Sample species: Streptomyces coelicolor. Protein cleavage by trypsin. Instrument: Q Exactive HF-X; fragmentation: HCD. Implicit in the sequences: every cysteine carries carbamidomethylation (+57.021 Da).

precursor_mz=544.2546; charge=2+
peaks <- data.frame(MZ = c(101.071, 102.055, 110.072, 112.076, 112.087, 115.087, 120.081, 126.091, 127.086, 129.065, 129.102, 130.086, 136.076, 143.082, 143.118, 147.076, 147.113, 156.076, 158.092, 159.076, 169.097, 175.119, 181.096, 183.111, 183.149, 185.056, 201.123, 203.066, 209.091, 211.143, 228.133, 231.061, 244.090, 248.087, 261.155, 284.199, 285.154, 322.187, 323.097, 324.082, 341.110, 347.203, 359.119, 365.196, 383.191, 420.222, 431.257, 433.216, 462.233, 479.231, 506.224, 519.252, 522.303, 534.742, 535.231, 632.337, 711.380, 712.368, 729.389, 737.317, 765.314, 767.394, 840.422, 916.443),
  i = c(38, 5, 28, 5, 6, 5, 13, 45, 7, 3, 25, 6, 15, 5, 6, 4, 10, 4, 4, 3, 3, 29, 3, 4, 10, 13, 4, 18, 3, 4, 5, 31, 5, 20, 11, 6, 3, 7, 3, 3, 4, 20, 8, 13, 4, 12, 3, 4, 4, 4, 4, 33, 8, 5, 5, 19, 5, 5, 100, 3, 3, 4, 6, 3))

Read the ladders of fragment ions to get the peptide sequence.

From precursor m/z 544.2546 and charge 2+, the neutral mass comes to 1086.495 Da.

y series, read from the C-terminus, starting from water plus a proton (19.018):
y1 175.119: +156.101 = R
y3 347.203: +172.084 = possibly A + T
y4 462.233: +115.030 = D
y5 519.252: +57.019 = G
y6 632.337: +113.085 = L/I
y7 729.389: +97.052 = P
Spacing between the final y ion and MH+: 358.11 = residues not identified by this step

b series from the N-terminal end, starting value H+ (1.007):
b2 231.061: +230.054 = possibly D + D
b3 359.119: +128.058 = Q

What the steps support is {230.054}QPLGD{172.084}R; they leave the rest open. I and L are not distinguished.

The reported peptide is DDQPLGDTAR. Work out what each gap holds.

- DD: calculated 230.054, observed 230.054
- TA: calculated 172.085, observed 172.084
The whole peptide comes to 1086.494 Da, against 1086.495 measured.

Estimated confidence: 99%
Identified fragments: [(101.071, "Imm-Q"), (112.087, "Imm-R-NH3"), (158.092, "y1-NH3+"), (175.119, "y1+"), (183.149, "internal PL-CO"), (203.066, "a2+"), (211.143, "internal PL"), (231.061, "b2+"), (244.090, "internal DQ"), (341.110, "b3-H2O+"), (347.203, "y3+"), (359.119, "b3+"), (365.196, "y7++"), (383.191, "internal PLGD"), (420.222, "y8-H2O++"), (462.233, "y4+"), (519.252, "y5+"), (632.337, "y6+"), (711.380, "y7-H2O+"), (712.368, "y7-NH3+"), (729.389, "y7+"), (840.422, "y8-NH3+")]